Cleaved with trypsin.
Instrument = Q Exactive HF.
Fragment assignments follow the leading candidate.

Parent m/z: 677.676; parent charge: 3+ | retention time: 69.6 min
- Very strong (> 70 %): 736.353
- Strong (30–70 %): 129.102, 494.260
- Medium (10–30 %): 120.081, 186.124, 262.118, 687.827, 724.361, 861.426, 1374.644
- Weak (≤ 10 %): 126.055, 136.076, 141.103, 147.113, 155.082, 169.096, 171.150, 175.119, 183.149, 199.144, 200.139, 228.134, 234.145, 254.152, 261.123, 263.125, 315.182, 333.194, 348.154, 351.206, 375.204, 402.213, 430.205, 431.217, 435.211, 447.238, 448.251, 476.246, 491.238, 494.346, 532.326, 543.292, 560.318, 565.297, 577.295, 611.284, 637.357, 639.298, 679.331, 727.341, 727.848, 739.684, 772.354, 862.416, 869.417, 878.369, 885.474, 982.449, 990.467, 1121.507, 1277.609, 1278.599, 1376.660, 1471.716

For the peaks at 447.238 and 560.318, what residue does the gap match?
It works out to 113.080, which fits leucine or isoleucine (L/I) (residue mass 113.084).

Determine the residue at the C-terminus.
R, arginine.

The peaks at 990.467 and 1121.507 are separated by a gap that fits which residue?
gap=131.040; residue=methionine (M); residue mass=131.040

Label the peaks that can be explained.
120.081	imm(F)
155.082	internal PG
169.096	b2-NH3
175.119	y1
186.124	b2
200.139	internal NL-CO
228.134	internal NL
254.152	internal PGV
262.118	internal FN
315.182	b3-H2O
333.194	b3
351.206	internal PPGV
375.204	internal FNL
430.205	b4-NH3
431.217	y7²⁺
447.238	b4
448.251	y4
532.326	a5
543.292	b5-NH3
560.318	b5
577.295	y5
611.284	internal PPGVME
639.298	y11²⁺
687.827	y12²⁺
724.361	y6
727.341	y13-H2O²⁺
727.848	y13-NH3²⁺
736.353	y13²⁺
861.426	y7
869.417	b16-H2O²⁺
990.467	y8
1121.507	y9
1277.609	y11
1374.644	y12
1471.716	y13

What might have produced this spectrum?
#1 GKFNLPPGVMEHFETATR (prob. 99%)